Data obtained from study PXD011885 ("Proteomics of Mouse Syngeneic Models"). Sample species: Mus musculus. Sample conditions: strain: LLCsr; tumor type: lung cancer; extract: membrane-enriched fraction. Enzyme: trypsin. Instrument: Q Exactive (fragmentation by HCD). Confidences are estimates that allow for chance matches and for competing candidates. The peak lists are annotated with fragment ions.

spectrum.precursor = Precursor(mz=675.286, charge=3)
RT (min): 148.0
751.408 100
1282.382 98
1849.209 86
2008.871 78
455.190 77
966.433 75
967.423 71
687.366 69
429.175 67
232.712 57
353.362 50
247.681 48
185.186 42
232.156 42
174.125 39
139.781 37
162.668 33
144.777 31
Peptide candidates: not identified
Neutral mass: 2022.836 Da